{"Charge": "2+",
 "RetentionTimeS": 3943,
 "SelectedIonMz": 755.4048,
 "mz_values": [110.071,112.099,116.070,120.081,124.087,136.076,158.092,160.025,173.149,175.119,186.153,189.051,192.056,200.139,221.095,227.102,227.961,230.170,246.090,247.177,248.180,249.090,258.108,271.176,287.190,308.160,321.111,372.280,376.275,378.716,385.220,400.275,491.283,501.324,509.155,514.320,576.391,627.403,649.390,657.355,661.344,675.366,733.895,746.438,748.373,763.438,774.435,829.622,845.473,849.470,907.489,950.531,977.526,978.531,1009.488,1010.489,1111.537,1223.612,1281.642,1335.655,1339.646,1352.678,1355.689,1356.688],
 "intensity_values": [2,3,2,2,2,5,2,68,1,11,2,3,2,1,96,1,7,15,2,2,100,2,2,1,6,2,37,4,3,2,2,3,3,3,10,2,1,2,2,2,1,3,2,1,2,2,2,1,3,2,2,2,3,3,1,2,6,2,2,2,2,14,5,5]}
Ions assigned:
Imm-F 120.081
y(1)-NH3+ 158.092
y(1)+ 175.119
whole tag 230.170
y(2)-NH3+ 271.176
b(1)+ 287.190
a(2)+ 372.280
y(3)-NH3+ 385.220
b(2)+ 400.275
b(3)+ 501.324
y(6)+ 661.344
y(7)+ 748.373
b(6)+ 849.470
b(8)+ 977.526
y(9)+ 1009.488
y(11)+ 1223.612
Plausible peptides:
1. [TMT6plex]-GITFNSGAMNLR [high]
Calculated mass: 1508.7972 Da
Error: -1.4 ppm
Share of listed intensity explained: 12%
Cleavages seen: 7 of 11
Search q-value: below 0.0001
Protein match: Cytosol aminopeptidase (S-Lap4, Q95R35)
Order not shown by the fragments: F4-N5, G7-A8, M9-L11

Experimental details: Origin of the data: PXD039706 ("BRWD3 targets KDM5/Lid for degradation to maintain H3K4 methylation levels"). Species: Drosophila melanogaster. Digest: trypsin. Data were collected with HCD fragmentation on Orbitrap Fusion.